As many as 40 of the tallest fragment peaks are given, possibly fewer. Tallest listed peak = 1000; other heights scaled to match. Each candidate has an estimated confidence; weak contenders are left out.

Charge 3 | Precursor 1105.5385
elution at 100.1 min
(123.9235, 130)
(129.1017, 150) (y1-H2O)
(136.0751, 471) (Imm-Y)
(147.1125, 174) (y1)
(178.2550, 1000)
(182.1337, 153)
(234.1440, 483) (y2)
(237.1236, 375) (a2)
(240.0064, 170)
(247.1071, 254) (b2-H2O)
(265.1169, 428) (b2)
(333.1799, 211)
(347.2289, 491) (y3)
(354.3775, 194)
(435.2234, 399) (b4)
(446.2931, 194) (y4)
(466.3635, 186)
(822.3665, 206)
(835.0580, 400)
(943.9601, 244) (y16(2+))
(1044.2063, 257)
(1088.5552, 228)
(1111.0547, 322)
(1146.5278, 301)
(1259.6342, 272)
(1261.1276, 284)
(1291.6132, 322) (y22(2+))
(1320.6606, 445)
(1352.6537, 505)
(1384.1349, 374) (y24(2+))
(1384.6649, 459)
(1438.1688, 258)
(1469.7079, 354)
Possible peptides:
#1 YTIGLGQTNM(ox)SFVNDREDIYSM(ox)SLTVLSK: 90%
Modifications: oxidation on M10 and oxidation on M22
Formula: C143H228N36O50S2
Calculated mass: 3313.5846 Da
Precursor error: +2.7 ppm
Intensity explained: 41%
Bond coverage: 9 of 28
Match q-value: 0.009
Residues the ladder does not order: Y1-T2, I3-G4, G6-Q7, T8-V13, N14-T25

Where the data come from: Conditions of this sample: organism: Saccharomyces cerevisiae. Digested with trypsin. The experiment used HCD for fragmentation.